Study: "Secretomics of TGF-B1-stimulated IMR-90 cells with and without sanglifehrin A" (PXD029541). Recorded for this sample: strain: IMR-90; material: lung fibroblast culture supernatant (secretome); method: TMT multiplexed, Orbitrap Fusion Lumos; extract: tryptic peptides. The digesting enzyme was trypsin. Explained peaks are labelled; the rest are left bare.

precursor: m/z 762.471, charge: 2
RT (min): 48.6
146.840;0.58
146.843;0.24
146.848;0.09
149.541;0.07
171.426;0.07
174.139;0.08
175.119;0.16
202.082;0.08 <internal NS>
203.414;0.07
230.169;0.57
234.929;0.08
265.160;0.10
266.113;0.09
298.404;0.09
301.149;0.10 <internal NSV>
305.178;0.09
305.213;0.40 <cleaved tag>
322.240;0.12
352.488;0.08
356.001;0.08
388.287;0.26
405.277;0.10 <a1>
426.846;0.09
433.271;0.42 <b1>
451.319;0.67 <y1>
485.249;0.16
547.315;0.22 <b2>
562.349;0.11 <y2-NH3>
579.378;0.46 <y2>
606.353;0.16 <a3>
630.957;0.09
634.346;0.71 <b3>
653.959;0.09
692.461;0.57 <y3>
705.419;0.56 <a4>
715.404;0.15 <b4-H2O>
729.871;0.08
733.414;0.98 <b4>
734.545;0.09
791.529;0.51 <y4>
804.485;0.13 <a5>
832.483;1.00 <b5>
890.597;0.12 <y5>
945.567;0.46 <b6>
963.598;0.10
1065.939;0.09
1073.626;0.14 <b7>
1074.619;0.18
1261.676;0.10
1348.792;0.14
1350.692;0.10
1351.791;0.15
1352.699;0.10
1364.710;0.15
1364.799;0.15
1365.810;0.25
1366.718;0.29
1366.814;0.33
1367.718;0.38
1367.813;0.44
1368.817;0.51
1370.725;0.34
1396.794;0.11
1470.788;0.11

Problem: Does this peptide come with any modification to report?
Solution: Yes, list a TMTpro tag on the N-terminus and a TMTpro tag on K8.

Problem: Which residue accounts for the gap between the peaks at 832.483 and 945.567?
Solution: Between the peaks lies a gap of 113.084, matching leucine or isoleucine (L/I), for which the residue mass is 113.084.

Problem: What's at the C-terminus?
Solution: Lysine, i.e. K.

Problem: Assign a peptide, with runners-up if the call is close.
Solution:
1. (tmtpro)-QNSVVLQK(tmtpro): 0.99

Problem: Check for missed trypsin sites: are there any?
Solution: Zero missed sites.